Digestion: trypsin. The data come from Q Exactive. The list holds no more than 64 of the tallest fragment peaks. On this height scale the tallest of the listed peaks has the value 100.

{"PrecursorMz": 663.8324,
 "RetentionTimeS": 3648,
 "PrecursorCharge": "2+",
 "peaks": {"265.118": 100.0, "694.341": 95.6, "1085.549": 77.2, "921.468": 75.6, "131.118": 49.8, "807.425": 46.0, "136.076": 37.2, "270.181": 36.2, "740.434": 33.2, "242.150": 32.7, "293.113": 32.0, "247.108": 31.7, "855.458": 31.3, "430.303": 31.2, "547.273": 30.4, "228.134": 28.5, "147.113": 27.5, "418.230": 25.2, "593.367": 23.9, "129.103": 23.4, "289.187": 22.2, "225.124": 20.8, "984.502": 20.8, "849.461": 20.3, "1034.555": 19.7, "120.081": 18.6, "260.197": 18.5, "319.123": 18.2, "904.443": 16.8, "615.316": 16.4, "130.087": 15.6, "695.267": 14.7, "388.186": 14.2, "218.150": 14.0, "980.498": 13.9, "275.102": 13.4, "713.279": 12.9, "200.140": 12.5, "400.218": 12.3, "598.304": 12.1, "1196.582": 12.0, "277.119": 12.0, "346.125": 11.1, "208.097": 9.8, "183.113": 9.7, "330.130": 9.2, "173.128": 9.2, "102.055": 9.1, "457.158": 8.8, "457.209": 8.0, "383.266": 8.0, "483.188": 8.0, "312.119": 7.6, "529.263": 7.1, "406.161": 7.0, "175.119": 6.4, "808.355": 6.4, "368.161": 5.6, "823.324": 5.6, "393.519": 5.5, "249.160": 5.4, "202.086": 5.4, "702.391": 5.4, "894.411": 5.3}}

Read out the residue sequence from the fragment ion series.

Precursor (2+) at m/z 663.8324: neutral mass 1325.650 Da.

The y ladder begins at 19.018 (water plus a proton) and is read from the C-terminus:
y1 147.113: +128.095 = K
y2 218.150: +71.037 = A
y3 289.187: +71.037 = A
y4 418.230: +129.043 = E
y5 547.273: +129.043 = E
y6 694.341: +147.068 = F
y7 807.425: +113.084 = L/I
y8 921.468: +114.043 = N
y9 1034.555: +113.087 = L/I
The gap from the last y ion to the whole peptide (MH+) is 292.10, which corresponds to a gap, perhaps E + Y

So far the sequence reads [292.10 Da]LNLFEEAAK, with masses in place of the unread parts. L = Leu or Ile.

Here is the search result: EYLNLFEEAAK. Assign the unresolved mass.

EY accounts for the 292.10 gap (calc. 292.106).
Whole peptide: calculated 1325.650 Da, measured 1325.650.

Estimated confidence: very high
Marked peaks:
265.118 a2
694.341 y6
921.468 y8
807.425 y7
136.076 Imm-Y
293.113 b2
547.273 y5
228.134 int LN
147.113 y1
418.230 y4
129.103 y1-H2O
289.187 y3
1034.555 y9
120.081 Imm-F
904.443 y8-NH3
615.316 b5-H2O
130.087 y1-NH3
388.186 b3-H2O
218.150 y2
275.102 b2-H2O
200.140 y2-H2O
400.218 y4-H2O
277.119 int FE
330.130 int EEA
102.055 a1
312.119 int EEA-H2O
529.263 y5-H2O
406.161 int FEE
Likely also present: LQTEDFYGILK (2+, m/z 663.85): b2 242.150, y2 260.197, y4 430.303, y5 593.367, y6 740.434, y7 855.458, y8 984.502, y9 1085.549